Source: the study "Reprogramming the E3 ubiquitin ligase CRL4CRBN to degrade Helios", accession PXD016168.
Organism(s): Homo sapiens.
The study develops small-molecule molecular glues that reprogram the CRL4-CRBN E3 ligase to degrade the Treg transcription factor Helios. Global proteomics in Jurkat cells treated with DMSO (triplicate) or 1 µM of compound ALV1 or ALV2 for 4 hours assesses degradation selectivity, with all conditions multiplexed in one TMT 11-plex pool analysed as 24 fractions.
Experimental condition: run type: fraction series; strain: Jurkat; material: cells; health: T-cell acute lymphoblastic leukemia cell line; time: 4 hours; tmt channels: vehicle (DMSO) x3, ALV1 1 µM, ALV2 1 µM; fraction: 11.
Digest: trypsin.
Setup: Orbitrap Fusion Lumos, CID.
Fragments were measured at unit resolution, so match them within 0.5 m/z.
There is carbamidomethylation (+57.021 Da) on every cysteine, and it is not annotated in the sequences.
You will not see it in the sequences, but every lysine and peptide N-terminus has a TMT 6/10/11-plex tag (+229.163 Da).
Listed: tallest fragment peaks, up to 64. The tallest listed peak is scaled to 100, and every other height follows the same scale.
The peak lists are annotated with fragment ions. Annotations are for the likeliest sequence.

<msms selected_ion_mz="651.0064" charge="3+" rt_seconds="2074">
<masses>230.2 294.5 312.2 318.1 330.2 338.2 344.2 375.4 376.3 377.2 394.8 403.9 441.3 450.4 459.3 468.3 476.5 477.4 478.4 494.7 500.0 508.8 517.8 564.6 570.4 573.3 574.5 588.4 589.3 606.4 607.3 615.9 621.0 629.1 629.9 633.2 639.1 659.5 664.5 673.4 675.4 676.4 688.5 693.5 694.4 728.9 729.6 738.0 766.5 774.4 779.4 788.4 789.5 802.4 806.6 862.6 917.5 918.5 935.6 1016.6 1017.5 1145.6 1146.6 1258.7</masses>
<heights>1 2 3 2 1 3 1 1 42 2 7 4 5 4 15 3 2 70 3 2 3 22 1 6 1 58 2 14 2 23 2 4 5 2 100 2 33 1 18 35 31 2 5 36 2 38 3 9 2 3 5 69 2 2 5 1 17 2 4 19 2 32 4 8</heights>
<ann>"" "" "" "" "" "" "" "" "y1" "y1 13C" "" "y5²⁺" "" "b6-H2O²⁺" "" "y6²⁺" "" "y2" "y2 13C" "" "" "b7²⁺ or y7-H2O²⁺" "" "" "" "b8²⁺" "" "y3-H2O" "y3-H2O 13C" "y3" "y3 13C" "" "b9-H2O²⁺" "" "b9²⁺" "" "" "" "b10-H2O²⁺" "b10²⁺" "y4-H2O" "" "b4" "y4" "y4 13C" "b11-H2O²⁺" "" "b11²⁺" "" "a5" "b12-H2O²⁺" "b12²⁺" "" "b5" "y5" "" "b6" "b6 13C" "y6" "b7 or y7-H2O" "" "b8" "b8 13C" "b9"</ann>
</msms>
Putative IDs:
#1 NTENNDVEISETK | 99%
Modifications: only the fixed ones
Explained intensity: 86%
Bond coverage: 9 of 12
Protein match: Telomere-associated protein RIF1 (RIF1, Q5UIP0)
Measured neutral mass: 1949.997 Da
Order taken from the database: N1-N4